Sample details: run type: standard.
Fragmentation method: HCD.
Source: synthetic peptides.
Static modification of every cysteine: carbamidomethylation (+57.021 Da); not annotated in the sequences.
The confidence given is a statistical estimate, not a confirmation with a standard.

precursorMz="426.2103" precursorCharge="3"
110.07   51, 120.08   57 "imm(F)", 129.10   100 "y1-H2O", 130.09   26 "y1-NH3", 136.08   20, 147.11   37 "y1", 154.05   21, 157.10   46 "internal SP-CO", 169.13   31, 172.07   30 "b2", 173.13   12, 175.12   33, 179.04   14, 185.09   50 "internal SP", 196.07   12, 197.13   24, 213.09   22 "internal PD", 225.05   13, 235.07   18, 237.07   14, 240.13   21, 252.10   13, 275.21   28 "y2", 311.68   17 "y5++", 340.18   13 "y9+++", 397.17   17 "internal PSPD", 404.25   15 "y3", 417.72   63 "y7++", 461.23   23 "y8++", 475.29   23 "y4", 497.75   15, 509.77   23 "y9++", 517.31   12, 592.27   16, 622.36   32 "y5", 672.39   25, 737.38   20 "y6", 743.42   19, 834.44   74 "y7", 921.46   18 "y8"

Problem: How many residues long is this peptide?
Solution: Residue count: 12.

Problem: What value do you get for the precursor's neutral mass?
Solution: By the relation M = (m/z − 1.00728) × 3, M is 1275.609 Da.

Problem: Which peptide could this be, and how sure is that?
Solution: NGSPSPDFAEKK, probability 99%